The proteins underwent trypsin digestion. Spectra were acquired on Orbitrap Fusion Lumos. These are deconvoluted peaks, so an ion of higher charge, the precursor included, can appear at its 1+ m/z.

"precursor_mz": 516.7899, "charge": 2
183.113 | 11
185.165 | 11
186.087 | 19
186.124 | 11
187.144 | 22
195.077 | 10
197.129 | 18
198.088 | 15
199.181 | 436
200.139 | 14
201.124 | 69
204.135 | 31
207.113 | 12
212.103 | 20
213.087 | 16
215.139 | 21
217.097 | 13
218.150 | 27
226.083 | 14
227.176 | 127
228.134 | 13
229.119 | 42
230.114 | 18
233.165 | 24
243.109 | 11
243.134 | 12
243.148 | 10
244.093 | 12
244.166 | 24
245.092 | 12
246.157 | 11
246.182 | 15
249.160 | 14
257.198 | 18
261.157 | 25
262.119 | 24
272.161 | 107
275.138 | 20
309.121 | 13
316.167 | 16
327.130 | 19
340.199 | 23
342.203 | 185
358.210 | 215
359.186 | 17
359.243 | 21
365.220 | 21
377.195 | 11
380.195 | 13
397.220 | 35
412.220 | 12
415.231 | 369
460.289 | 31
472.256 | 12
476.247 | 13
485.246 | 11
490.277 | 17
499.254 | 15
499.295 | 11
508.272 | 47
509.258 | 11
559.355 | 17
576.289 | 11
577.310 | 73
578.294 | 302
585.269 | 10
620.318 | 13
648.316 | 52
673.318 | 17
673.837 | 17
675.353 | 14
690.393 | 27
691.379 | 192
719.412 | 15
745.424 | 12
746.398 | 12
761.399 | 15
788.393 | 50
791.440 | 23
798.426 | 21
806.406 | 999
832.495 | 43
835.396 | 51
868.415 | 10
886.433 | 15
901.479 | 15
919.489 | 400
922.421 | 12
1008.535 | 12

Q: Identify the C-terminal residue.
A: Residue: lysine (K).

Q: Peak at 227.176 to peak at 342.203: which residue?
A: Subtraction gives 115.027, which matches the residue mass of aspartate (D) (115.027).

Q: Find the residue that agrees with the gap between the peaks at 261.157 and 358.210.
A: The distance between the peaks is 97.053, which fits the residue mass of proline (P), 97.053.

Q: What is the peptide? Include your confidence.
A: ILDLYGPGGK
Assignment confidence: very strong, 99%

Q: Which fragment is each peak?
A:
204.135: y2
261.157: y3
358.210: y4
415.231: y5
578.294: y6
691.379: y7
806.406: y8
919.489: y9
227.176: b2
342.203: b3
186.124: y2-H2O
340.199: y4-H2O
788.393: y8-H2O
901.479: y9-H2O
199.181: a2
201.124: internal LD-CO
212.103: internal GPG
229.119: internal LD

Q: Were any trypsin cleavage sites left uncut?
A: Zero missed sites.

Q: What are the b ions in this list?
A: b2 and b3.

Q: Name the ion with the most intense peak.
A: m/z 806.406 represents y8, namely the last 8 residues (DLYGPGGK), charge 1+.